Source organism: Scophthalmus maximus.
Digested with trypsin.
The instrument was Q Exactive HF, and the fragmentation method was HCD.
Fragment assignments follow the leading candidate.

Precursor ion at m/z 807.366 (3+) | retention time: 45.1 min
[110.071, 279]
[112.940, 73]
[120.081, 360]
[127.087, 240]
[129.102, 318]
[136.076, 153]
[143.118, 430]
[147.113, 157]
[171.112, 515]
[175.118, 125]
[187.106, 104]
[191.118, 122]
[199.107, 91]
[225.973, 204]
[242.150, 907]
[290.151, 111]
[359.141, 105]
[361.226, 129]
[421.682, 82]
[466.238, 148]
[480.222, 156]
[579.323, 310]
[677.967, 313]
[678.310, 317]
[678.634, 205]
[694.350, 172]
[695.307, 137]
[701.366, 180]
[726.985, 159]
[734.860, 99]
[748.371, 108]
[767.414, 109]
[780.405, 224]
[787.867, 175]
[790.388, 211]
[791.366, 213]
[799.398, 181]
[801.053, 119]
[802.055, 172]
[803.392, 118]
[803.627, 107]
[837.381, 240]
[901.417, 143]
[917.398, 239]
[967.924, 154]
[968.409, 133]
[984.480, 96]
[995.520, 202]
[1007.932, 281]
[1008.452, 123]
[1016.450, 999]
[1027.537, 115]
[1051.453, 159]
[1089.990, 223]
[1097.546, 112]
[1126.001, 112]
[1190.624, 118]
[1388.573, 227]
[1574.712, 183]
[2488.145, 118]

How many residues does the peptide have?
Peptide length = 21 residues.

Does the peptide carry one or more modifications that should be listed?
Yes, the peptide carries carbamidomethylation on C7, carbamidomethylation on C13, carbamidomethylation on C15 and carbamidomethylation on C17.

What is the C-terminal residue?
K, lysine.

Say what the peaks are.
y1 +K: 147.113
y7: 901.417
y11: 1388.573
y13 +SV: 1574.712
y14^2+ +V: 837.381
y15^2+ +C[Carbamidomethyl]: 917.398
y16^2+ +T: 967.924
y17^2+ +P: 1016.450
y18^2+ +F: 1089.990
b2 +GI: 171.112
b3 +A: 242.150
y1-18: 129.102
y17-17^2+: 1007.932
a2: 143.118
VS internal: 187.106
PT internal: 199.107
PTC[Carbamidomethyl] internal: 359.141
imm H: 110.071
imm F: 120.081

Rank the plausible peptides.
GIAFPTC[Carbamidomethyl]VSVNNC[Carbamidomethyl]VC[Carbamidomethyl]HC[Carbamidomethyl]SPLK
Confidence: fairly high, 90%
Not ruled out: none in contention

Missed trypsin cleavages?
No.

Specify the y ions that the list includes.
y1, y7, y11, y13, y14, y15, y16, y17 and y18.